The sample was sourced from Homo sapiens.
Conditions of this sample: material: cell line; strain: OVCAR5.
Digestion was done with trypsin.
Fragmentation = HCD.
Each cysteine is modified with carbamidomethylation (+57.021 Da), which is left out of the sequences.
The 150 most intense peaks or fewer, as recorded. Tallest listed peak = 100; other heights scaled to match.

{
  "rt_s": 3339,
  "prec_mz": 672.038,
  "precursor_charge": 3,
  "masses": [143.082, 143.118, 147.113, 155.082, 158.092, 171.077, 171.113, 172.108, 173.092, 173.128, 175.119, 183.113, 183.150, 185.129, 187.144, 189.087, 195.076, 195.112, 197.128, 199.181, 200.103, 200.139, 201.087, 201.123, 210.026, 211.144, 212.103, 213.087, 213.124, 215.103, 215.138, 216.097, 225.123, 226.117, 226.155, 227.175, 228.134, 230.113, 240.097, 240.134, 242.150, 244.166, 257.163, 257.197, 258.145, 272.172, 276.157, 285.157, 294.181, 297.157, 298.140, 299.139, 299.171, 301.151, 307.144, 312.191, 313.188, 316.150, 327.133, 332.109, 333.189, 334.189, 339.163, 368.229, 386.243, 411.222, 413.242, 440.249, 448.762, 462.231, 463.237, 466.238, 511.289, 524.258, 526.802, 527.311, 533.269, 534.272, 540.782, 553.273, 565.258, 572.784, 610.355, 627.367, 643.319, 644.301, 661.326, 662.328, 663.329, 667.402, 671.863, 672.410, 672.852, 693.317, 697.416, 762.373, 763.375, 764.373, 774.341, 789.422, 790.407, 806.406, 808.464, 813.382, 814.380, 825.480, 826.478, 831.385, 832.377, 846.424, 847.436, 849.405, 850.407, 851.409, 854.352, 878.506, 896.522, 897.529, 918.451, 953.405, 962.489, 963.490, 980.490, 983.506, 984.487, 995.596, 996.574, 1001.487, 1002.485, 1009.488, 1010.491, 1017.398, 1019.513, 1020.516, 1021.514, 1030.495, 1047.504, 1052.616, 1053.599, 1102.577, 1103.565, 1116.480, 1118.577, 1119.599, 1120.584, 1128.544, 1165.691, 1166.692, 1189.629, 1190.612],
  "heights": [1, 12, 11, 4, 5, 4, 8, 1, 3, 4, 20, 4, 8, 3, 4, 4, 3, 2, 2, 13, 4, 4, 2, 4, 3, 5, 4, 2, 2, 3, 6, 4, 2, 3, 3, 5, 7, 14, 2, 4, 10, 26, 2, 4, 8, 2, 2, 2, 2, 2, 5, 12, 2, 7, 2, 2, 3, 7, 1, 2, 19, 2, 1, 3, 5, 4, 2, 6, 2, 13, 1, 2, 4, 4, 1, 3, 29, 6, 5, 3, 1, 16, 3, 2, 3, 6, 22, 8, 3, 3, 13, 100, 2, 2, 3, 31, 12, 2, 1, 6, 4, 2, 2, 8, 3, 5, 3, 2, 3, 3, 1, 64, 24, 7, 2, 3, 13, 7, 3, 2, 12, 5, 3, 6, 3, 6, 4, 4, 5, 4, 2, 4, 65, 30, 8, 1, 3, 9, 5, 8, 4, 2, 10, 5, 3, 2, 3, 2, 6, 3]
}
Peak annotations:
m/z 143.118: int. AV-CO
m/z 158.092: y1-NH3
m/z 171.077: int. ST-H2O
m/z 171.113: int. AV
m/z 172.108: int. QA-CO
m/z 173.092: int. AE-CO
m/z 173.128: int. LS-CO
m/z 175.119: y1
m/z 183.113: int. LS-H2O
m/z 183.150: int. PL-CO
m/z 187.144: int. LT-CO
m/z 189.087: int. ST
m/z 197.128: int. LT-H2O
m/z 200.103: int. QA
m/z 201.087: int. AE
m/z 201.123: int. LS
m/z 211.144: int. PL
m/z 212.103: int. TQ-H2O
m/z 215.138: int. LT
m/z 228.134: int. AVG
m/z 230.113: int. TQ
m/z 240.134: int. KE-H2O
m/z 242.150: b4(2+)
m/z 257.197: b2
m/z 258.145: int. KE
m/z 294.181: int. PLT-H2O
m/z 299.171: int. QAV
m/z 301.151: int. TQA
m/z 312.191: int. PLT
m/z 333.189: y3
m/z 334.189: y3 M+1
m/z 368.229: b3-H2O
m/z 386.243: b3
m/z 413.242: b7(2+)
m/z 440.249: b8-NH3(2+)
m/z 448.762: b8(2+)
m/z 462.231: y4
m/z 463.237: y4 M+1
m/z 511.289: int. PLTQA
m/z 526.802: b10(2+)
m/z 533.269: y5
m/z 534.272: y5 M+1
m/z 610.355: int. PLTQAV
m/z 643.319: y6-H2O
m/z 644.301: y6-NH3
m/z 661.326: y6
m/z 662.328: y6 M+1
m/z 663.329: y6 M+2
m/z 697.416: b6
m/z 762.373: y7
m/z 763.375: y7 M+1
m/z 764.373: y7 M+2
m/z 808.464: b7-NH3
m/z 825.480: b7
m/z 826.478: b7 M+1
m/z 831.385: y8-H2O
m/z 832.377: y8-NH3
m/z 849.405: y8
m/z 850.407: y8 M+1
m/z 851.409: y8 M+2
m/z 878.506: b8-H2O
m/z 896.522: b8
m/z 897.529: b8 M+1
m/z 962.489: y9
m/z 963.490: y9 M+1
m/z 995.596: b9
m/z 1002.485: y10-NH3
m/z 1019.513: y10
m/z 1020.516: y10 M+1
m/z 1021.514: y10 M+2
m/z 1052.616: b10
m/z 1118.577: y11
m/z 1165.691: b11
m/z 1166.692: b11 M+1
m/z 1189.629: y12
Plausible peptides:
#1 KKEPLTQAVGLSTQAEGTR	0.99
Chemical formula: C85H148N26O30
Calculated monoisotopic mass: 2013.0855 Da
Explained intensity: 62%
Bond coverage: 15 of 18
From protein: Nucleoporin NUP188 (NUP188, Q5SRE5)
Residues: 1627-1645
Species: Homo sapiens
Stretches of unproven order: L5-T6, G17-T18